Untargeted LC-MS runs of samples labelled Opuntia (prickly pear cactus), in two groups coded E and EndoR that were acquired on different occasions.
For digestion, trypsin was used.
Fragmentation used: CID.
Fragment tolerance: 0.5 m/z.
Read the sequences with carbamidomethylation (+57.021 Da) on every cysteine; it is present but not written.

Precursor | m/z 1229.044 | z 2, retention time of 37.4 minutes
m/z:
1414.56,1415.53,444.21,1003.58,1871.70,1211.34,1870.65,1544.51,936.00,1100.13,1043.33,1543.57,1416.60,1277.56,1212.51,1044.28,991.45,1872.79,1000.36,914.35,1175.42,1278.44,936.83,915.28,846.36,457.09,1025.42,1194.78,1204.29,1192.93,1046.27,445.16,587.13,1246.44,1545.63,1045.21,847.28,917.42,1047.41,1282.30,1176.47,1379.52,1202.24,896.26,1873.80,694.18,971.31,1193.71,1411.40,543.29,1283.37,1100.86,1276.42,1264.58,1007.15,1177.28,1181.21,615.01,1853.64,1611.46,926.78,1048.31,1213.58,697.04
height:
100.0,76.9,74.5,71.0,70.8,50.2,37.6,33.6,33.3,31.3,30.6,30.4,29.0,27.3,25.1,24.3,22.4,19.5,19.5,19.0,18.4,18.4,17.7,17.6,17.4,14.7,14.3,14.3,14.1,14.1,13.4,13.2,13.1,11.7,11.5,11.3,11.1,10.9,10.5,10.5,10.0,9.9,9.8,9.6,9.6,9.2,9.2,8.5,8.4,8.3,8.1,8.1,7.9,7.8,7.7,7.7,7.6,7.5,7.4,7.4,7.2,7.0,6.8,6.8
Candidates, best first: {"EEAEQPTEEPAAEEASSEVPAEK": "confident"}
Modifications: none; Elemental formula: C101H157N25O46; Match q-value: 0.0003; Observed mass: 2456.073 Da; Stretches of unproven order: A3-E4, P6-E8, P10-A11, S16-E18, P20-K23
Annotated peaks: 444.21 (y4), 445.16 (y4 M+1), 543.29 (y5), 587.13 (b5), 846.36 (y8), 847.28 (y8 M+1), 896.26 (b8-H2O), 914.35 (b8), 917.42 (y9), 926.78 (y18-H2O++), 936.00 (y18++), 1000.36 (y19++), 1025.42 (b9-H2O), 1043.33 (b9), 1044.28 (b9 M+1), 1046.27 (y10), 1047.41 (y10 M+1), 1100.13 (y21++), 1175.42 (y11), 1176.47 (y11 M+1), 1211.34 (b11), 1212.51 (b11 M+1), 1246.44 (y12), 1264.58 (b12-H2O), 1282.30 (b12), 1283.37 (b12 M+1), 1411.40 (b13), 1414.56 (y14), 1415.53 (y14 M+1), 1543.57 (y15), 1544.51 (y15 M+1), 1611.46 (b15), 1853.64 (y18-NH3), 1870.65 (y18)